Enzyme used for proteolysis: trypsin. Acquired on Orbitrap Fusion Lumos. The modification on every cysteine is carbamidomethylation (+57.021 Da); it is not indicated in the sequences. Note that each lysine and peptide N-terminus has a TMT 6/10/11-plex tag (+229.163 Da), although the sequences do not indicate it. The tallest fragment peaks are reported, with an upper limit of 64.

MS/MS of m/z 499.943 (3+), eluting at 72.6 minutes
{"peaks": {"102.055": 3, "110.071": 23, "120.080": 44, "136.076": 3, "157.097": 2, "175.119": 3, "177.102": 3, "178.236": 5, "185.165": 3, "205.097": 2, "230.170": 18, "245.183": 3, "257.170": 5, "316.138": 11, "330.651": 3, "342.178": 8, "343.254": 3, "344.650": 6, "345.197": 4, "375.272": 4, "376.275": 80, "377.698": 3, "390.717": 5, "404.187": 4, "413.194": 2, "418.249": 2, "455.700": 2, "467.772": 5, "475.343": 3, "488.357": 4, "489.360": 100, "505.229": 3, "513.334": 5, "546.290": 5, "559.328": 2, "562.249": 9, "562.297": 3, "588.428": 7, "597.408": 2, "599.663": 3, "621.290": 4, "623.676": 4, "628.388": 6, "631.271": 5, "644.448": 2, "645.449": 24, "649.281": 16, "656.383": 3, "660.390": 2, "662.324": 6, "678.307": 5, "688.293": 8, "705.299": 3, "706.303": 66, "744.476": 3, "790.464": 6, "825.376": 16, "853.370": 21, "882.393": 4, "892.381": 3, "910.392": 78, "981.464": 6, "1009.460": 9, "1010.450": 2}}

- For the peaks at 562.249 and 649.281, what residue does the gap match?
  The gap comes to 87.032. The residue that fits is serine (S), residue mass 87.032.

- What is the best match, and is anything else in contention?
  DCGSGFGVIK
Estimated confidence: 99%

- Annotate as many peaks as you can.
  y1 +K = 376.275 | y2 +I = 489.360 | y2++ = 245.183 | y3 +V = 588.428 | y4 +G = 645.449 | b1 +D = 345.197 | b2 +C = 505.229 | b3 +G = 562.249 | b4 +S = 649.281 | b5 +G = 706.303 | b6 +F = 853.370 | b7 +G = 910.392 | b8 +V = 1009.460 | b4-H2O = 631.271 | b5-H2O = 688.293 | b7-H2O = 892.381 | a4 = 621.290 | a5 = 678.307 | a6 = 825.376 | a7 = 882.393 | a8 = 981.464 | internal GV = 157.097 | internal GF-CO = 177.102 | internal GF = 205.097 | immonium F = 120.080 | whole tag = 230.170